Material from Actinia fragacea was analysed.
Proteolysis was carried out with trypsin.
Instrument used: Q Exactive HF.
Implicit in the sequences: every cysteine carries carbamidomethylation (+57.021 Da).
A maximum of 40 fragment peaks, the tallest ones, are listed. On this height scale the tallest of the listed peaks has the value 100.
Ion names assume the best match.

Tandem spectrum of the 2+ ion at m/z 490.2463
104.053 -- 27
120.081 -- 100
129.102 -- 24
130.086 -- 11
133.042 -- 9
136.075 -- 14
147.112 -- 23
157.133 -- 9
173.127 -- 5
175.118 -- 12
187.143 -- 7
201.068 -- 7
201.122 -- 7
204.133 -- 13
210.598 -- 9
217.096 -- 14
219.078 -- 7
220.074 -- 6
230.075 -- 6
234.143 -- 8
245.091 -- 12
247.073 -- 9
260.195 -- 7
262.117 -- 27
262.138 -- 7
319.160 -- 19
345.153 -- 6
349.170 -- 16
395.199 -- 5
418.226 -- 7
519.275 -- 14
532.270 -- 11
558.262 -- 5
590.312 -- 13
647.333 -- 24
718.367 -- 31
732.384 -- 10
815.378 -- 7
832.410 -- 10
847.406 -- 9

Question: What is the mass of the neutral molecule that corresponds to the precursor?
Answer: Mass (neutral) 978.478 Da, computed as (m/z − 1.00728) × 2.

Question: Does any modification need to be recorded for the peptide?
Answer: No.

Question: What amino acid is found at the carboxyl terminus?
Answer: K, that is, lysine.

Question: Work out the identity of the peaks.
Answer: 120.081 is immonium F, 129.102 is y1-18, 130.086 is y1-17, 147.112 is y1, 173.127 is int LS-28, 201.122 is int LS, 245.091 is b2-17, 262.117 is b2, 262.138 is y2, 349.170 is y3, 519.275 is y5, 590.312 is y6, 647.333 is y7, 718.367 is y8, 832.410 is y9

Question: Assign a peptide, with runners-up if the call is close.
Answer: FNAGAGLSDK (high)

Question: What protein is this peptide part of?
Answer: Obg-like ATPase 1 (LOC116297917, A0A6P8I3M8, Actinia tenebrosa), residues 416 to 425.

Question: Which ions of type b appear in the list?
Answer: b2.

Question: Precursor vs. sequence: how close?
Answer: The m/z calculates to 490.2458, so the error is +1.0 ppm.

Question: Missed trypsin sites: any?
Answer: No site was missed.